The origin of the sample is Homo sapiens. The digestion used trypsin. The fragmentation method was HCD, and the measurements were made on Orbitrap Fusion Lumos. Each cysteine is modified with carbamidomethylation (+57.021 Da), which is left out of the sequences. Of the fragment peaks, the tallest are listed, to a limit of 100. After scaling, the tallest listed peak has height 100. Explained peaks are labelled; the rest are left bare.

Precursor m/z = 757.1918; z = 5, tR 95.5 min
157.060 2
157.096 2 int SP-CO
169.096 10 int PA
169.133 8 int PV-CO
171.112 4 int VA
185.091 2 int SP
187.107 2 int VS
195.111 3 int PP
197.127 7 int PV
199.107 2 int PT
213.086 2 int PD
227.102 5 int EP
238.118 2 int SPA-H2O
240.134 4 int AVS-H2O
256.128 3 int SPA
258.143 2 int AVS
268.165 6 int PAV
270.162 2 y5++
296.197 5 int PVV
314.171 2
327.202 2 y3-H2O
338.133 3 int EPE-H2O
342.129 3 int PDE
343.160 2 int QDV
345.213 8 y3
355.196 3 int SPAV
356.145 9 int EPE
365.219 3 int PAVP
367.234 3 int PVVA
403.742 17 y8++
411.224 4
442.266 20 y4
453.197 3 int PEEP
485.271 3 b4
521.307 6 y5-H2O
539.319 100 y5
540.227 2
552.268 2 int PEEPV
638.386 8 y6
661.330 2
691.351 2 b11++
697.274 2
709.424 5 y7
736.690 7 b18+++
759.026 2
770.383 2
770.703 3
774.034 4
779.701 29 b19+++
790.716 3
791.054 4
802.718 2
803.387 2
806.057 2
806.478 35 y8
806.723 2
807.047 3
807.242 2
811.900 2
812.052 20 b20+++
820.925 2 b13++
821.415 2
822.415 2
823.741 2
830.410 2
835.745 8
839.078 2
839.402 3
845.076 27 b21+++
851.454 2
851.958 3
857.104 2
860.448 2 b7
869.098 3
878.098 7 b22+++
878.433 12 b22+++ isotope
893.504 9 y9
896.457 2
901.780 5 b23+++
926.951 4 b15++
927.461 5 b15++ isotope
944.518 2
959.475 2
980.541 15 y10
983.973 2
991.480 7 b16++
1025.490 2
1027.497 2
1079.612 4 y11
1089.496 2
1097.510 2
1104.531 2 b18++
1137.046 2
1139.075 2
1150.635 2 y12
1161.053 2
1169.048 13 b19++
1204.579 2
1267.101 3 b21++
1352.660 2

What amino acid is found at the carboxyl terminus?
K (lysine).

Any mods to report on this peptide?
Yes, list oxidation on M8.

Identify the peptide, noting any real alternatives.
KLQDVFEM[Oxidation]RFAKMPDEPEEPVVAVSSPAVPPPTK (confidence 0.95)

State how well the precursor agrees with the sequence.
Computed m/z 757.1894, giving +3.2 ppm error.

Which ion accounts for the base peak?
The peak at m/z 539.319 is the ion y5, which here means the last 5 residues (PPPTK), charge 1+.

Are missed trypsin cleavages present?
The peptide has 3, after K1, R9 and K12.